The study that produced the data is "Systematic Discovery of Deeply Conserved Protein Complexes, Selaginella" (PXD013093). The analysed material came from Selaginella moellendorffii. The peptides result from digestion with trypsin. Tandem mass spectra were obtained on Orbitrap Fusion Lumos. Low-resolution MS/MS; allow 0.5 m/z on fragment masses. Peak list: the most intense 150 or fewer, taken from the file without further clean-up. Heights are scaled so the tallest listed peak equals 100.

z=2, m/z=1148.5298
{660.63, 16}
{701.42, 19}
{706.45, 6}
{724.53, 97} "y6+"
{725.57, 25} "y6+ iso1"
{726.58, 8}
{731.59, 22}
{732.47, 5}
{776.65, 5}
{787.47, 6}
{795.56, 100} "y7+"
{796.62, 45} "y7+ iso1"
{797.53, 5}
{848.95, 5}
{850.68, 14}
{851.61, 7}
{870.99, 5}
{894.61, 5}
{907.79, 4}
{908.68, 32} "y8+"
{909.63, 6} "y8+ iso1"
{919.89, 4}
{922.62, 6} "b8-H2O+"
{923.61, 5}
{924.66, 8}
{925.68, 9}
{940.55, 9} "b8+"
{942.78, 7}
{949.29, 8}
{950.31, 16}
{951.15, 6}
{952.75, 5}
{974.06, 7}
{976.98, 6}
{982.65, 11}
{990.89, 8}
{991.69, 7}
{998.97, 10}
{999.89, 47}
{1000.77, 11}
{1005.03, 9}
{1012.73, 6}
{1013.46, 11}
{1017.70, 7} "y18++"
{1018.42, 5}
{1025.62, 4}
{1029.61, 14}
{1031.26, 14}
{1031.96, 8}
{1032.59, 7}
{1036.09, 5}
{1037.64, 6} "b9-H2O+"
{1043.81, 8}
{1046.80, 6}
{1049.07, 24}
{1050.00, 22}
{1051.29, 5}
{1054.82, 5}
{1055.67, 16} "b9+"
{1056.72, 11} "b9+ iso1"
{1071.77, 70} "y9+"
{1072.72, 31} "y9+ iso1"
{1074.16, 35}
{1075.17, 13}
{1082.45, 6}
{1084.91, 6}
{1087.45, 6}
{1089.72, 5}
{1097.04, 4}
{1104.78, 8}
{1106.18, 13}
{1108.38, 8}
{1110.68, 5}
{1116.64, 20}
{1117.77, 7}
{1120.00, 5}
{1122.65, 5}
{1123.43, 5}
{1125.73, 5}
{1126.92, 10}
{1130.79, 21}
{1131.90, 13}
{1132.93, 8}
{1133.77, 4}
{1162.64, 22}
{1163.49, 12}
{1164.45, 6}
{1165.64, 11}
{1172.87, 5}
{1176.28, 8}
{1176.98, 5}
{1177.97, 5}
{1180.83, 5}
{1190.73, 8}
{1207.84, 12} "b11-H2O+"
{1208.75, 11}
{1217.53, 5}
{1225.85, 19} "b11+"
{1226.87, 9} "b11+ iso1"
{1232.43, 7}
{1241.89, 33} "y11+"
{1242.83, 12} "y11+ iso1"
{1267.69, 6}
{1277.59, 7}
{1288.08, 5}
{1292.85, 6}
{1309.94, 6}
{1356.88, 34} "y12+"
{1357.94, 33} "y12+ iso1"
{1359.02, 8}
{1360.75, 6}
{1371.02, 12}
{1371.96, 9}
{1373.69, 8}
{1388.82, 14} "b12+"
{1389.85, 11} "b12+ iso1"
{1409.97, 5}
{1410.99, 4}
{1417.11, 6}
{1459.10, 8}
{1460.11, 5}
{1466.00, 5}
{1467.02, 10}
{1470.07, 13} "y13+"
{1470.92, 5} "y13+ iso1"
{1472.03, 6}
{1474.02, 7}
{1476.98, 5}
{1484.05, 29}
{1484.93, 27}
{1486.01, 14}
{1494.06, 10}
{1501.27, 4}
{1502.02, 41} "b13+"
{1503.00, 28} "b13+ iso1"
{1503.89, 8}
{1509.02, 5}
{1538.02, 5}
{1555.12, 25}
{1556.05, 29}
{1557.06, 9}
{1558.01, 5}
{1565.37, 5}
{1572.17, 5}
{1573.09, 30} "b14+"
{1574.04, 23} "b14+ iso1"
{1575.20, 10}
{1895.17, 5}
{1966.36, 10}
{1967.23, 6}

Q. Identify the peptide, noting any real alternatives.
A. VYSM[Oxidation]DNTIDGLYIAPAFM[Oxidation]DK, probability 0.99